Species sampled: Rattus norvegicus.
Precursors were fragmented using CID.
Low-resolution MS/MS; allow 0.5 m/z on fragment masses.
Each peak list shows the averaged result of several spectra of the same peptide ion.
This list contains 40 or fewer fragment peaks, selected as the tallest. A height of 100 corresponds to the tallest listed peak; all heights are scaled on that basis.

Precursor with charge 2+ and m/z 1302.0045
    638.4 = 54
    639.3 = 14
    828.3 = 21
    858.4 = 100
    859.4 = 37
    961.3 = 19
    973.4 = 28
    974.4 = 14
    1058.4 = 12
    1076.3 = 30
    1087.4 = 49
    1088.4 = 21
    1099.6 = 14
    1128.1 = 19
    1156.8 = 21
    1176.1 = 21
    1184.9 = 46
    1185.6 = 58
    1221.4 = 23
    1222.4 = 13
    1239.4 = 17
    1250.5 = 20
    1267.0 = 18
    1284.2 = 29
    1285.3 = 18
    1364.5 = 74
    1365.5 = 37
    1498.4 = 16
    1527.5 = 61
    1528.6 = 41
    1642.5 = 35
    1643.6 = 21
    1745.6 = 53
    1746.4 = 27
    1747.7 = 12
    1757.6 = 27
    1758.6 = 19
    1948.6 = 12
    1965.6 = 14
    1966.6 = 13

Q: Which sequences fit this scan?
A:
1) AYGGGYGGYDDYGGYNDGYGFGSDR (secure, 99%)

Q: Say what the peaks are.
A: 858.4 (y(8)) | 1364.5 (y(13)) | 1527.5 (y(14)) | 638.4 (y(6)) | 1745.6 (b(17)) | 1087.4 (y(10)) | 1184.9 (y(23)^2) | 1528.6 (y(14) 13C) | 1365.5 (y(13) 13C) | 859.4 (y(8) 13C) | 1642.5 (y(15)) | 1076.3 (b(11)) | 973.4 (y(9)) | 1757.6 (y(16)) | 1746.4 (b(17) 13C) | 1221.4 (b(12)-H2O) | 1176.1 (y(23)-H2O^2) | 828.3 (b(9)-H2O) | 1088.4 (y(10) 13C) | 1643.6 (y(15) 13C) | 1250.5 (y(11)) | 961.3 (b(10)) | 1758.6 (y(16) 13C) | 1128.1 (y(21)^2) | 1239.4 (b(12)) | 1099.6 (y(20)^2) | 1965.6 (b(19)) | 974.4 (y(9) 13C) | 639.3 (y(6) 13C) | 1222.4 (b(12)-H2O 13C) | 1966.6 (b(19) 13C) | 1948.6 (b(19)-NH3) | 1058.4 (b(11)-H2O)

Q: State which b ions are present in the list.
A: b10, b11, b12, b17 and b19.

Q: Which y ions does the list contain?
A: y6, y8, y9, y10, y11, y13, y14, y15, y16, y20, y21 and y23.